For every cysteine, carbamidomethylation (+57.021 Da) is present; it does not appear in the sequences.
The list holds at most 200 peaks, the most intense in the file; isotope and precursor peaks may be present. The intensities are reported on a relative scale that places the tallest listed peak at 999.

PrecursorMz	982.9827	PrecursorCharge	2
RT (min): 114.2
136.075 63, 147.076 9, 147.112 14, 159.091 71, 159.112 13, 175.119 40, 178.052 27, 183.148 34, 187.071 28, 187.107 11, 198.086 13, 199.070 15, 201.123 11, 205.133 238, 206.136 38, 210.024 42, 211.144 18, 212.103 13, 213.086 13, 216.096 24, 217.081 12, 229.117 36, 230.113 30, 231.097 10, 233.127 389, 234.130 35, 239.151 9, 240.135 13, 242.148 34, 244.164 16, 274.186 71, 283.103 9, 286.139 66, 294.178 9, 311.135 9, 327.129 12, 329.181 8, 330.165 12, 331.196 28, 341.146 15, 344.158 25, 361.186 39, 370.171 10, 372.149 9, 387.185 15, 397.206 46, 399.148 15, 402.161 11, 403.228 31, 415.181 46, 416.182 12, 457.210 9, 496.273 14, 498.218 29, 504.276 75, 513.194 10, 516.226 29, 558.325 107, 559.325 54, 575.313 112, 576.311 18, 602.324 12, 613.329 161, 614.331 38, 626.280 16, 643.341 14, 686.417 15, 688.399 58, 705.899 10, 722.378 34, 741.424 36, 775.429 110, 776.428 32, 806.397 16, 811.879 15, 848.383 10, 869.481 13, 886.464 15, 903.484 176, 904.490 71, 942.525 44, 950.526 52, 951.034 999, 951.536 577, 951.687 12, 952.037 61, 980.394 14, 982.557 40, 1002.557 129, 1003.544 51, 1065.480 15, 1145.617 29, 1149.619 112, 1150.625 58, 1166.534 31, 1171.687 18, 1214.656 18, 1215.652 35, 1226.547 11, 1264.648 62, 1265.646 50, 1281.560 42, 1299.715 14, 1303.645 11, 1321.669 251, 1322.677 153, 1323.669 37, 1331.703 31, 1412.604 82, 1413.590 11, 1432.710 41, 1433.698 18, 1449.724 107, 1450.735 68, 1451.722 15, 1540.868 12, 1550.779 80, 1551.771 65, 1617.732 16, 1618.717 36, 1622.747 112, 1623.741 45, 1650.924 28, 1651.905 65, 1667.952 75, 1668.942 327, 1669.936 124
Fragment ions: 175.119 y1 +R, 274.186 y2 +V, 403.228 y3 +E, 504.276 y4 +T, 575.313 y5 +A, 688.399 y6 +L, 775.429 y7 +S, 903.484 y8 +Q, 1002.557 y9 +V, 1149.619 y10 +F, 1264.648 y11 +D, 1321.669 y12 +G, 1449.724 y13 +Q, 1550.779 y14 +T, 187.071 b2 +AD, 286.139 b3 +V, 415.181 b4 +E, 516.226 b5 +T, 886.464 y8-NH3, 1303.645 y12-H2O, 1432.710 y13-NH3, 498.218 b5-H2O, 626.280 b6-H2O, 387.185 a4, 329.181 internal QSL, 330.165 internal VET, 402.161 internal TQGD, 416.182 b4 13C, 576.311 y5 13C, 776.428 y7 13C, 904.490 y8 13C, 1150.625 y10 13C, 1265.646 y11 13C, 1322.677 y12 13C, 1450.735 y13 13C, 1551.771 y14 13C
Top hit: ADVETQGDFVQSLATEVR
Assignment confidence: high, 99%
PTMs: none | Chemical formula: C83H133N23O32 | Monoisotopic mass: 1963.9487 Da | Explained intensity: 31% | Bond coverage: 16 of 17 | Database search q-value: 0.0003

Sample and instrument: Source organism: Arabidopsis thaliana. Seedlings ground in liquid nitrogen, lysed in Tris/NaCl/Triton buffer; GFP-BPM6 complexes immunoprecipitated with anti-GFP µMACS microbeads (anti-HA beads as negative control), eluted in SDS buffer; LC-MS/MS on Q Exactive. The sample: material: seedlings; genotype: 35S:GFP-BPM6 overexpression; extract: co-immunoprecipitation. Digestion was done with trypsin. The data come from Q Exactive.